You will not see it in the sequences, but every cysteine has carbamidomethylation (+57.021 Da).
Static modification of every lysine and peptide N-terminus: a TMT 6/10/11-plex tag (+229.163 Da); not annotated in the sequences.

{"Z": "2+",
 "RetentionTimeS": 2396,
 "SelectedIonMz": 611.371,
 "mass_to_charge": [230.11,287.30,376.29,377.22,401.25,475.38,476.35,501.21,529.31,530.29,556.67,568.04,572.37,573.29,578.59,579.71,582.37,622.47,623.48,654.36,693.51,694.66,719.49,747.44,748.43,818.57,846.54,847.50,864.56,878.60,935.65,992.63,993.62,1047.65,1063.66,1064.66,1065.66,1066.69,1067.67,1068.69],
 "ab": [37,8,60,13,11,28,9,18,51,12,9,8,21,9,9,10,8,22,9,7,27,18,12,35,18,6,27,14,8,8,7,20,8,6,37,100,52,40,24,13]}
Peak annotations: {"y1 +K": 376.29, "y2 +V": 475.38, "y3 +F": 622.47, "y4 +A": 693.51, "y6 +GQ": 878.60, "y7 +G": 935.65, "b1 +G": 287.30, "b3 +GG": 401.25, "b4 +Q": 529.31, "b6 +AF": 747.44, "b7 +V": 846.54, "b5-H2O": 582.37, "a5": 572.37, "a7": 818.57, "y1 isotope": 377.22, "y2 isotope": 476.35, "b4 isotope": 530.29, "y3 isotope": 623.48, "b6 isotope": 748.43, "b7 isotope": 847.50}
Putative IDs:
- GGGQAFVK - 99%
PTMs: only the fixed ones; Elemental formula: C50[13C]8H94N12[15N]2O14; Calculated monoisotopic mass: 1220.7283 Da; Matched intensity: 47%; From protein: Phosphoinositide phospholipase C (PECAL_2P29410, A0A8J2SBS2); Neutral mass: 1220.727 Da; Residues the ladder does not order: none

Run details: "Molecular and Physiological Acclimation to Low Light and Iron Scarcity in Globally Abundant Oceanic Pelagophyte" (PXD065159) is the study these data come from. The sample comes from Pelagomonas calceolata. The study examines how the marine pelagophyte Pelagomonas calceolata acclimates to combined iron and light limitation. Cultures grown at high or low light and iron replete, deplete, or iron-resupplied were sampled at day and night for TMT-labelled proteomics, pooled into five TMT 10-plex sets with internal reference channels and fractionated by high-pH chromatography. Sample details: strain: CCMP1756; material: cells; medium: Aquil synthetic seawater; mixed conditions: iron replete, deplete and resupply at high and low light, day and night, plus pooled reference; fraction: 3. Proteins were digested with trypsin. Instrument: LTQ Orbitrap Velos (fragmentation by CID). Expect fragment mass errors of up to 0.5 m/z.